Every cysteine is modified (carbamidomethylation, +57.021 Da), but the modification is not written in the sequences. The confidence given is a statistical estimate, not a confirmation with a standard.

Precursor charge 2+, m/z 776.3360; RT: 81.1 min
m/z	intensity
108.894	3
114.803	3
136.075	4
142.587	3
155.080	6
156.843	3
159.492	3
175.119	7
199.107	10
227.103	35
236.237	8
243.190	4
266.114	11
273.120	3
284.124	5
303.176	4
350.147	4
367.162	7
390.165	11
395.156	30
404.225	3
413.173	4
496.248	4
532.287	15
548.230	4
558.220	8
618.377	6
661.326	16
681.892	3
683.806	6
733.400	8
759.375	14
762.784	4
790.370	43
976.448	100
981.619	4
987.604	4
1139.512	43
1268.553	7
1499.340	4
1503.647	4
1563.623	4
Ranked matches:
#1 EGPEYWEEQTQR: almost certain
Modifications: none; Formula: C67H94N18O25; Protein match: Protein involved in peptide presentation (RT1.Ag, P70527); Neutral mass: 1550.657 Da; Residues the ladder does not order: E1-P3
Fragment matches:
- y1, 175.119
- y2, 303.176
- y3, 404.225
- y4, 532.287
- y5, 661.326
- y6, 790.370
- y7, 976.448
- y8, 1139.512
- y9, 1268.553
- b3, 284.124
- b3-H2O, 266.114
- b4-H2O, 395.156
- b5-H2O, 558.220
- internal GP, 155.080
- internal PE-CO, 199.107
- internal PE, 227.103
- internal YW, 350.147
- internal PEY, 390.165
- imm(Y), 136.075

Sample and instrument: Sample source (organism): Rattus norvegicus. The study tests whether the 2-phenyloxazole compound PHOX15, which inhibits tau aggregation and the tau kinases GSK3β and Cdk5, changes protein levels and phosphorylation in neuronal cells. Neuronally differentiated rat PC12 cells were treated with PHOX15 or DMSO carrier and analysed by label-free proteomics and TiO2-enriched phosphoproteomics. Digestion enzyme: trypsin. Spectra from Q Exactive.